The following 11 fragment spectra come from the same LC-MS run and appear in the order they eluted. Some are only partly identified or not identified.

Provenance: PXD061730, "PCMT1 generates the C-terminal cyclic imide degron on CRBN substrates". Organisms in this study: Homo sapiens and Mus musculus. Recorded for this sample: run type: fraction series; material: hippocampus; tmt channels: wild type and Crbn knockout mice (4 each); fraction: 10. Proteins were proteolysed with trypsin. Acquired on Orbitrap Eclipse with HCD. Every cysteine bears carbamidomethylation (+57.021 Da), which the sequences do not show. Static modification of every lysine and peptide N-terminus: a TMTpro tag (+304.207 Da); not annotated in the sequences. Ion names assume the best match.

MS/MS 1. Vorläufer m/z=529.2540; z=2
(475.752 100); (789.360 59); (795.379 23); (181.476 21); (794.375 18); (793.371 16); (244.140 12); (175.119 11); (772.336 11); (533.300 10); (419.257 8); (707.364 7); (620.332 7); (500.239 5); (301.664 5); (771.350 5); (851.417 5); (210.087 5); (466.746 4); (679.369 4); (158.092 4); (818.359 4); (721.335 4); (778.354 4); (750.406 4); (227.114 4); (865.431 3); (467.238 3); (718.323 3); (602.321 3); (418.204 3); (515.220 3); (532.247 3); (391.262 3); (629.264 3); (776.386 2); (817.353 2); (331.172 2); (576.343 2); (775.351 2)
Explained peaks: nothing assigned
Assignment: no confident match

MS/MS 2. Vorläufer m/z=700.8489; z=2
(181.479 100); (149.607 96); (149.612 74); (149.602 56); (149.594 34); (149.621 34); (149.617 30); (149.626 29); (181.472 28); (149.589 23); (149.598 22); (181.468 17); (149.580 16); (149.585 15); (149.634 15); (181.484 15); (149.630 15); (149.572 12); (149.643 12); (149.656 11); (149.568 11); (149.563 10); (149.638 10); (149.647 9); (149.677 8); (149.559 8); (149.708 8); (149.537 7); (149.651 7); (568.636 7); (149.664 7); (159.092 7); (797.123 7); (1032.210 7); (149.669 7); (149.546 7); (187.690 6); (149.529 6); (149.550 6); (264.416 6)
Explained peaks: nothing assigned
Assignment: unassigned

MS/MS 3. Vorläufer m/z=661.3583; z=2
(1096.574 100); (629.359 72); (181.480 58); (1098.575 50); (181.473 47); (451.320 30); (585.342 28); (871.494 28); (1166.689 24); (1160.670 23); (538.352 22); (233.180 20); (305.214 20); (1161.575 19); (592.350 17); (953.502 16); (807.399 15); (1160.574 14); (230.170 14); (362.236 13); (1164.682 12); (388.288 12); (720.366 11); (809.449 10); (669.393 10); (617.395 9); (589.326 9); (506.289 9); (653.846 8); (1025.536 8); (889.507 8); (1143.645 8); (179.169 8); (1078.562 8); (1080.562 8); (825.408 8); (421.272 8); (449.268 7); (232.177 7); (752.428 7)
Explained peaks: 451.320 = y1 +K, 538.352 = y2 +S, 669.393 = y3 +M, 362.236 = b1 +G, 449.268 = b2 +S, 506.289 = b3 +G, 752.428 = y4-CH4SO, 809.449 = y5-CH4SO, 589.326 = b4-CH4SO, 720.366 = b5-CH4SO, 807.399 = b6-CH4SO, 421.272 = a2, 629.359 = p-CH4SO^2+, 305.214 = whole tag
Assignment: GSGM(ox)MSK
Estimated confidence: 0.85
Modifications: oxidation on M4 | Cleavages seen: 6 of 6

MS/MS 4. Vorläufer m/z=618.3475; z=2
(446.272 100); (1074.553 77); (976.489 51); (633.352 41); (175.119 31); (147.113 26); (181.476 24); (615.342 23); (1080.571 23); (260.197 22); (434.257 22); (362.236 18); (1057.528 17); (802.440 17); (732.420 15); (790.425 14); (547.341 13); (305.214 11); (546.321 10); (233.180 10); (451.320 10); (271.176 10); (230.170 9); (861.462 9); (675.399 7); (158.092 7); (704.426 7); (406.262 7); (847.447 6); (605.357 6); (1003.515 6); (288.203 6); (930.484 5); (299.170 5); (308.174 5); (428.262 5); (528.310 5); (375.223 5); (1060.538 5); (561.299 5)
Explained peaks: 175.119 = y1 +R, 288.203 = y2 +L, 446.272 = y4 +GT, 802.440 = y7 +NLE, 434.257 = b1 +E, 790.425 = b4 +NLE, 847.447 = b5 +G, 158.092 = y1-NH3, 271.176 = y2-NH3, 428.262 = y4-H2O, 930.484 = b6-H2O, 406.262 = a1, 305.214 = whole tag
Assignment: ENLEGTLR
Estimated confidence: 0.80

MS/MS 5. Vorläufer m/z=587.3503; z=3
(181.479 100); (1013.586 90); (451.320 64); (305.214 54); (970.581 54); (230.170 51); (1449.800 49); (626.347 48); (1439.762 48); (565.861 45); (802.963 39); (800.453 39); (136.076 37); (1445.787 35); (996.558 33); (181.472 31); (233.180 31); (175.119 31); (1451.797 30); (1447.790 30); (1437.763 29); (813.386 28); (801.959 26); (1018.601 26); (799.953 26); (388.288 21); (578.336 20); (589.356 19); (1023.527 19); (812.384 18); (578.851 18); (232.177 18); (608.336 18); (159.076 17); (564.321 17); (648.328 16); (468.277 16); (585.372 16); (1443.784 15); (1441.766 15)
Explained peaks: 451.320 = y1 +K, 1023.527 = y6, 305.214 = whole tag
Assignment: KQEGEEK
Estimated confidence: 0.35

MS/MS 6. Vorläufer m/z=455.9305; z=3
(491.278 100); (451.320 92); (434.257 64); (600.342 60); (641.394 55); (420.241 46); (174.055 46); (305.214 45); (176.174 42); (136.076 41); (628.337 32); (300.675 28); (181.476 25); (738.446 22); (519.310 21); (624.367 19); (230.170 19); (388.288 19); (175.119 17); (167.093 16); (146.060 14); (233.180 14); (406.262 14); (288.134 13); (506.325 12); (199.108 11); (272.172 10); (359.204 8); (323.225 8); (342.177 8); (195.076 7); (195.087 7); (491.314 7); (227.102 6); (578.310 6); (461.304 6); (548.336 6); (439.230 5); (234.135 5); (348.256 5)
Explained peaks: nothing assigned
Assignment: unidentified

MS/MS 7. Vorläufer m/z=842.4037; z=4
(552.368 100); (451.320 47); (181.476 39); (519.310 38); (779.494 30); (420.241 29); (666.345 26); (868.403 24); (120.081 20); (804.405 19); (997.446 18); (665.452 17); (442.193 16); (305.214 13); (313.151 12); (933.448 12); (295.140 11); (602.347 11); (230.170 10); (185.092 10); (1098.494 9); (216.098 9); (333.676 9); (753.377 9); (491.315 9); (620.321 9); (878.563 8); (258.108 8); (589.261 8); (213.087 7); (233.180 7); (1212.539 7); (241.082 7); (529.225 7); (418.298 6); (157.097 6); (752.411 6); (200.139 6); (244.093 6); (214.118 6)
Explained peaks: nothing assigned
Assignment: unknown

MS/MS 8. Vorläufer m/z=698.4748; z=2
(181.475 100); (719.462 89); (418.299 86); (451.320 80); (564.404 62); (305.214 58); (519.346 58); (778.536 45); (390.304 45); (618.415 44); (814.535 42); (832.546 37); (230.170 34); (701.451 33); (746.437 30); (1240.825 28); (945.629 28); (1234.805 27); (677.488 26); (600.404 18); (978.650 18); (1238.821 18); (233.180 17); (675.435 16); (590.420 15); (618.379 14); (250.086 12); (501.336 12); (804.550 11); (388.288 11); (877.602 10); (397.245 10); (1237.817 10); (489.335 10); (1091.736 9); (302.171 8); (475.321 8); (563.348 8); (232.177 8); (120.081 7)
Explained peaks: 451.320 = y1 +K, 564.404 = y2 +I, 677.488 = y3 +I, 778.536 = y4 +T, 877.602 = y5 +V, 978.650 = y6 +T, 418.299 = b1 +L, 519.346 = b2 +T, 618.415 = b3 +V, 719.462 = b4 +T, 832.546 = b5 +I, 945.629 = b6 +I, 501.336 = b2-H2O, 600.404 = b3-H2O, 701.451 = b4-H2O, 814.535 = b5-H2O, 390.304 = a1, 590.420 = a3, 804.550 = a5, 302.171 = int(TVT), 305.214 = whole tag
Assignment: LTVTIIK
Estimated confidence: 0.90
Lower-ranked matches: LTVTLIK - 0.05
Modifications: only the fixed ones | Cleavages seen: 6 of 6

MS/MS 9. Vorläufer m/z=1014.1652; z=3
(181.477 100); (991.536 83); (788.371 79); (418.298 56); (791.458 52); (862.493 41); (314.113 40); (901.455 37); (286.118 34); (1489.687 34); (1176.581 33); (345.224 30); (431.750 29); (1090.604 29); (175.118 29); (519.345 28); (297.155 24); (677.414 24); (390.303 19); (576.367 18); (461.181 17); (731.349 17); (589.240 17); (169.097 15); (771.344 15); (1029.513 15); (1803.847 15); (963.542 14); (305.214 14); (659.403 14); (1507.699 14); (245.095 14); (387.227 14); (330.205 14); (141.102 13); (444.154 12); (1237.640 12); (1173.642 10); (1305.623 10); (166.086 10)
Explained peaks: nothing assigned
Assignment: none found

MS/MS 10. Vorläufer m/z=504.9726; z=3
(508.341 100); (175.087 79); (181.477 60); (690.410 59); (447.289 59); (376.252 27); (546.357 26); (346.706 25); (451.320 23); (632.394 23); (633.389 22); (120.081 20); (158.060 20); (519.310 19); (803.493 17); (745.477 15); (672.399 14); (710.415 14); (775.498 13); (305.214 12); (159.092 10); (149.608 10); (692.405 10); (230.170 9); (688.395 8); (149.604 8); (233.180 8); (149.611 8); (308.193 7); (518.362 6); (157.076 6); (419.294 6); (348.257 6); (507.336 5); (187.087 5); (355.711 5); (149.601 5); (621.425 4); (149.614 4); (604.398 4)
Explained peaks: nothing assigned
Assignment: not identified

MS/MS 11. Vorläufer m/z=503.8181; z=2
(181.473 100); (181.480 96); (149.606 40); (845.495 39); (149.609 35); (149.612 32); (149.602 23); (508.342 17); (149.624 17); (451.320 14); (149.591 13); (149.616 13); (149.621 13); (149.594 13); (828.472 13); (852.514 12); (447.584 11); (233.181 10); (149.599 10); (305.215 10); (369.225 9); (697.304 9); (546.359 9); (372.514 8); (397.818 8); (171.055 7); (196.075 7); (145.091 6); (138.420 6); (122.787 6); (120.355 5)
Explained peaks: nothing assigned
Assignment: no reliable match